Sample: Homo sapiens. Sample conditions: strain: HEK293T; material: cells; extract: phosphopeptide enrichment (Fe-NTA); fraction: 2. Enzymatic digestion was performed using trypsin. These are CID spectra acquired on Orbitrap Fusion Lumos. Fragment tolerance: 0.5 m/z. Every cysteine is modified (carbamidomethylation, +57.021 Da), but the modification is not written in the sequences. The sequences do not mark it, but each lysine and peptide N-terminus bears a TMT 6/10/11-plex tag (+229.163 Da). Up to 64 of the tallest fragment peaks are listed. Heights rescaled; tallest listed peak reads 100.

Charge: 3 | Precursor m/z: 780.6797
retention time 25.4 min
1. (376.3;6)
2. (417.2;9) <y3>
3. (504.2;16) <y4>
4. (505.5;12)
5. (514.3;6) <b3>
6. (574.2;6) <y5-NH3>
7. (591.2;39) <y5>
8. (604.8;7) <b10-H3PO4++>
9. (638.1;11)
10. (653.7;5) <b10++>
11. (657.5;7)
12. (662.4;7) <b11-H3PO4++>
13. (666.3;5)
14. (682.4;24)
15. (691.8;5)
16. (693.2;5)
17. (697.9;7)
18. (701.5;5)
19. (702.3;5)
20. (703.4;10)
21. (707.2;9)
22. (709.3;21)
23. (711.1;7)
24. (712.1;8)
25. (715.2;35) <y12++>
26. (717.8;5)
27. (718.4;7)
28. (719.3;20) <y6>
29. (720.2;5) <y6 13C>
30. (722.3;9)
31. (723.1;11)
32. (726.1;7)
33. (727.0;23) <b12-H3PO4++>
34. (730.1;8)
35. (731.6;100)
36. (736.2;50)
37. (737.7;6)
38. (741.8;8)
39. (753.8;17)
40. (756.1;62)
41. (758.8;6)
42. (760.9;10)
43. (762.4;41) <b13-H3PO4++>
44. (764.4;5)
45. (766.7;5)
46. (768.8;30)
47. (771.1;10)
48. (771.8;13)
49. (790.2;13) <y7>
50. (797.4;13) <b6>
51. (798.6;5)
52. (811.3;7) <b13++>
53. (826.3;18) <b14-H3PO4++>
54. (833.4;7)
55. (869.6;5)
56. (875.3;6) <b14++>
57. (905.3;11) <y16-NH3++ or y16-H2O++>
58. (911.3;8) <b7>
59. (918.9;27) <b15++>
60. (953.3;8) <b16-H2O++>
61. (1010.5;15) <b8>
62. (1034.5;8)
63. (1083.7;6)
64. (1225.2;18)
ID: LNGPGENVS(ph)EDEAQSSNQR (confident, 99%)
Mods: phosphorylation on S9 | Calculated monoisotopic mass: 2339.0230 Da | Error: -2.4 ppm | Bonds covered: 10 of 18 | Measured neutral mass: 2339.017 Da | Stretches of unproven order: L1-G3, P4-E6, S9-E10, D11-E12, N17-R19